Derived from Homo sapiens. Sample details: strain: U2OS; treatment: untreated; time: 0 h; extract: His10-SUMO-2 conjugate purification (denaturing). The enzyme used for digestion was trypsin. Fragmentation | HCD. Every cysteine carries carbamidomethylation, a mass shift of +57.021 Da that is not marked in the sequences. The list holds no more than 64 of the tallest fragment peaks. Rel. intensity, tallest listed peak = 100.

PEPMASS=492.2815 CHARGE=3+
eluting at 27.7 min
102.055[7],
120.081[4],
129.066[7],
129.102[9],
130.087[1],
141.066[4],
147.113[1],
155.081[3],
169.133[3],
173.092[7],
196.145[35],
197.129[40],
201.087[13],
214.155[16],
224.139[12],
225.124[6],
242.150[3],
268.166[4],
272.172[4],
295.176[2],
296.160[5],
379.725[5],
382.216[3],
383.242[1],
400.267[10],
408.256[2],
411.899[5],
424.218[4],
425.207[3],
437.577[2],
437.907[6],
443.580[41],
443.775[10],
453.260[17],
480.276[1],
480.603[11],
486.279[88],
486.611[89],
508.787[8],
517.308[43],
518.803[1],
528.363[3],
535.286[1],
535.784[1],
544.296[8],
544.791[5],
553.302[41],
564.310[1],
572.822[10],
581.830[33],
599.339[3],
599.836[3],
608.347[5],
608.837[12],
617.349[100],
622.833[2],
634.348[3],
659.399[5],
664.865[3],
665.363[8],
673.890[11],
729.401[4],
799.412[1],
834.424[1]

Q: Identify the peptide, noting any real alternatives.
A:
1) QLAEFARMKPRK	confident, 99%

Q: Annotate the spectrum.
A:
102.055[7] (Imm-E),
120.081[4] (Imm-F),
129.066[7] (unknown),
129.102[9] (y1-H2O+),
130.087[1] (y1-NH3+),
141.066[4] (unknown),
147.113[1] (y1+),
155.081[3] (unknown),
169.133[3] (unknown),
173.092[7] (int. AE-CO),
196.145[35] (unknown),
197.129[40] (unknown),
201.087[13] (int. AE),
214.155[16] (a2+),
224.139[12] (b2-H2O+),
225.124[6] (b2-NH3+),
242.150[3] (b2+),
268.166[4] (unknown),
272.172[4] (unknown),
295.176[2] (b3-H2O+),
296.160[5] (b3-NH3+),
379.725[5] (unknown),
382.216[3] (unknown),
383.242[1] (y3-NH3+),
400.267[10] (y3+),
408.256[2] (y6++),
411.899[5] (y10+++),
424.218[4] (b4-H2O+),
425.207[3] (b4-NH3+),
437.577[2] (unknown),
437.907[6] (unknown),
443.580[41] (unknown),
443.775[10] (y7++),
453.260[17] (unknown),
480.276[1] (unknown),
480.603[11] (unknown),
486.279[88] (p-H2O+++),
486.611[89] (p-NH3+++),
508.787[8] (unknown),
517.308[43] (y8++),
518.803[1] (unknown),
528.363[3] (y4+),
535.286[1] (unknown),
535.784[1] (unknown),
544.296[8] (unknown),
544.791[5] (unknown),
553.302[41] (unknown),
564.310[1] (unknown),
572.822[10] (y9-H2O++),
581.830[33] (y9++),
599.339[3] (unknown),
599.836[3] (unknown),
608.347[5] (y10-H2O++),
608.837[12] (y10-NH3++),
617.349[100] (y10++),
622.833[2] (unknown),
634.348[3] (unknown),
659.399[5] (y5+),
664.865[3] (b11++),
665.363[8] (unknown),
673.890[11] (y11++),
729.401[4] (unknown),
799.412[1] (b7-NH3+),
834.424[1] (unknown)